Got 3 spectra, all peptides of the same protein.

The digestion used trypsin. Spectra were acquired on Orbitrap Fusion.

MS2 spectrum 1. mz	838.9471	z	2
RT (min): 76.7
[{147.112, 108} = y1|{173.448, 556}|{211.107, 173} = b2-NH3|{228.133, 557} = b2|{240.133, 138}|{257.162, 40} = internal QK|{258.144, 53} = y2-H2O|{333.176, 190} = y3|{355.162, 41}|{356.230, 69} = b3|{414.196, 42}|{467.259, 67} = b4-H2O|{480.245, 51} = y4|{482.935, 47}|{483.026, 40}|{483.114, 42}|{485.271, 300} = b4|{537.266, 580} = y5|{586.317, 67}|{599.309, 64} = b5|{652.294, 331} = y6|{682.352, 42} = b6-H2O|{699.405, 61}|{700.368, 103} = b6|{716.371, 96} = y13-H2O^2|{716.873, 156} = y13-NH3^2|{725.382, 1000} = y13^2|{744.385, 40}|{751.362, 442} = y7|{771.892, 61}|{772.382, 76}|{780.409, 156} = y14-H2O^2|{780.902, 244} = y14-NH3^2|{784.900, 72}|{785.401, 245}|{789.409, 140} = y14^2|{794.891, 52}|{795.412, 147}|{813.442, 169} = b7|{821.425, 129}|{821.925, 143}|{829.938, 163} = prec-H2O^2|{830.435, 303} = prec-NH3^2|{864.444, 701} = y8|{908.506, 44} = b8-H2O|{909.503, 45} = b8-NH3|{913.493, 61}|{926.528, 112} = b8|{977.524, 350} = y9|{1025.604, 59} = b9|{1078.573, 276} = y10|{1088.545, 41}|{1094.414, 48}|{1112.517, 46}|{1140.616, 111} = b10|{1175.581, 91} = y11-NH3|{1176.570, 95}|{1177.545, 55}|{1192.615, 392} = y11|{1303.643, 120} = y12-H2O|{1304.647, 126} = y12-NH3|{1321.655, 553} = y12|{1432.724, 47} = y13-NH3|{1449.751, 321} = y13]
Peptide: VQKENTIIVDGFGEK
Match confidence: 99%
Other candidates: none close

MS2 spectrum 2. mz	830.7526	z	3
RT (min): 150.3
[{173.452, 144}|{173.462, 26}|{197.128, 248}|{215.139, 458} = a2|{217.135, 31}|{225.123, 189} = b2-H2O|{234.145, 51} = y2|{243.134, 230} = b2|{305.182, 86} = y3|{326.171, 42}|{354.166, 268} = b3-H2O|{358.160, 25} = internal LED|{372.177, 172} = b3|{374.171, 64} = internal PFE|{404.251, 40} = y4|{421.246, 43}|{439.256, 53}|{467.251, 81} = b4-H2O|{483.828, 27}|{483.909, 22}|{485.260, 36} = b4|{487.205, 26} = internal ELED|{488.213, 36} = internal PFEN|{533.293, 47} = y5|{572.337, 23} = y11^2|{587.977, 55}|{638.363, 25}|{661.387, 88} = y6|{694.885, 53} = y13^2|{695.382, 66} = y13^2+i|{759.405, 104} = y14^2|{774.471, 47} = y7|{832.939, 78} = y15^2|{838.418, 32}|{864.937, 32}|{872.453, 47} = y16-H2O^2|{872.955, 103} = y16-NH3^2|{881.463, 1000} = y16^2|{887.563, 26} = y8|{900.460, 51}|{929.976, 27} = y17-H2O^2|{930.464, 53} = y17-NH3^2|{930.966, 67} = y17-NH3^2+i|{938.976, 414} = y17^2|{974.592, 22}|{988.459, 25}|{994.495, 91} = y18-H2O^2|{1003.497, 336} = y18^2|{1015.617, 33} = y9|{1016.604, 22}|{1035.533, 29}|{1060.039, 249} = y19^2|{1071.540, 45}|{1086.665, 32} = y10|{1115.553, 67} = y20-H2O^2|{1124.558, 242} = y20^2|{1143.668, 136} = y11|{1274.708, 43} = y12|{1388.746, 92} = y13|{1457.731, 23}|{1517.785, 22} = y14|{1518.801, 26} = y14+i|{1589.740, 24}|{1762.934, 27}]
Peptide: EIELEDPFENMGAQLIKEVASK
Match confidence: 99%
Other candidates: none close

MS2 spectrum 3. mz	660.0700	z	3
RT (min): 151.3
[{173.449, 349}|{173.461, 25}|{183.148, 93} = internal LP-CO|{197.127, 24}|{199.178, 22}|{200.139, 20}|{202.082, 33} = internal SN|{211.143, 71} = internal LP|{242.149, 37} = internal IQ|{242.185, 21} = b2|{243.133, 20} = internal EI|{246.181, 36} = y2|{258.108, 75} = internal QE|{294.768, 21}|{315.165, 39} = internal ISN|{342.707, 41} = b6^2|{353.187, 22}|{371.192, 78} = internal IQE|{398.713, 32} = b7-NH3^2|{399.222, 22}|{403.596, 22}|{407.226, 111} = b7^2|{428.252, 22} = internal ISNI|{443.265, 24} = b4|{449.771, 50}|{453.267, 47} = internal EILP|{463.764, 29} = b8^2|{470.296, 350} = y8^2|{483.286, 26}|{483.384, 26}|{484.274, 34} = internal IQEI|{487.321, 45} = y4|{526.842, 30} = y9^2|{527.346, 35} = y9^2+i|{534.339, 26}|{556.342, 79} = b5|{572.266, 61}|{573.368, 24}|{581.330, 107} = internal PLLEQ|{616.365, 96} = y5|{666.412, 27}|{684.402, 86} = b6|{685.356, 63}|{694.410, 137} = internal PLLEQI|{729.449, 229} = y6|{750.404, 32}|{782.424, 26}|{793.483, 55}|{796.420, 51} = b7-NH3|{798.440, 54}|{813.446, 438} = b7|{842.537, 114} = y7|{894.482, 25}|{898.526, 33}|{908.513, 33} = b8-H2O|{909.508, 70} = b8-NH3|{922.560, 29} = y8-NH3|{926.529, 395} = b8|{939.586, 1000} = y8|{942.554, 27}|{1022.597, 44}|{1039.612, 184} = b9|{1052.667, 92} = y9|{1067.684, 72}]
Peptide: KISNIQEILPLLEQIVK
Match confidence: 99%
Other candidates: none close

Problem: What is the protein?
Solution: Chaperonin GroEL (groL, C0CXN0, [Clostridium] asparagiforme).

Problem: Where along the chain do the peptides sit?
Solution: EIELEDPFENMGAQLIKEVASK (58-79), KISNIQEILPLLEQIVK (224-240), VQKENTIIVDGFGEK (323-337).

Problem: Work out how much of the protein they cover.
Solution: 10% of the protein: 54 of 540 residues.